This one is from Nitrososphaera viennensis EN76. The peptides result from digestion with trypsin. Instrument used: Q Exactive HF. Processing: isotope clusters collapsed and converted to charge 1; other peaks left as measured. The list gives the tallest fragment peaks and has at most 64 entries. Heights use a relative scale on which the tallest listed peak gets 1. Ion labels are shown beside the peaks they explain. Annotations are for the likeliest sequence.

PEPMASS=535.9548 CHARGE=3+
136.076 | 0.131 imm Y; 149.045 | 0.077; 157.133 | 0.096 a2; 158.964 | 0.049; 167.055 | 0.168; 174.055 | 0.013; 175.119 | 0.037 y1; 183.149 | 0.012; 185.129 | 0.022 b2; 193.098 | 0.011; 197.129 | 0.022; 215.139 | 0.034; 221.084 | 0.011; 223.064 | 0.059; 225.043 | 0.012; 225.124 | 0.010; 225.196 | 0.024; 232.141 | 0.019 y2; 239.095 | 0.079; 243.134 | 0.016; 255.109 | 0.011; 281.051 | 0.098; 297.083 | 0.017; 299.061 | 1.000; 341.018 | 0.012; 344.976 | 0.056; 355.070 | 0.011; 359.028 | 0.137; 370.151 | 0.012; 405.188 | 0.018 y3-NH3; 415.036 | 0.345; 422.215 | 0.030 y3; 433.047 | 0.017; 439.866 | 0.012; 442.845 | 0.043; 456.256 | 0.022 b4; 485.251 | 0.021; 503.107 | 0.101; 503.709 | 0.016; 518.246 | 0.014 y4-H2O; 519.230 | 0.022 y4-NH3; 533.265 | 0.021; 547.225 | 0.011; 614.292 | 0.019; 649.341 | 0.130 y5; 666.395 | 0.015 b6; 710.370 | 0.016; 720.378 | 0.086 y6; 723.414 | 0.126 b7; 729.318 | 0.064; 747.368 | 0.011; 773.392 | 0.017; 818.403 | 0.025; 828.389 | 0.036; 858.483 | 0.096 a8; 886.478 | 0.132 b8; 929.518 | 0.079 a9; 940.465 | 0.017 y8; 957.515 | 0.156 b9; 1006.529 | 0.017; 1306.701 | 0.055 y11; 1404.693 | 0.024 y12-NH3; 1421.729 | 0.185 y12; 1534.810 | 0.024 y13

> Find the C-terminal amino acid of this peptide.
Arginine (R)

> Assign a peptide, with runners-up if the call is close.
ALDRPLGYAINW[+3.9949]GR
Estimated confidence: fairly high, 90%
Lower-ranked matches: none in contention

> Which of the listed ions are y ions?
y1, y2, y3, y5, y6, y8, y11, y12 and y13.

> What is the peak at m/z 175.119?
At m/z 175.119: y1, corresponding to the last residue (R), charge 1+.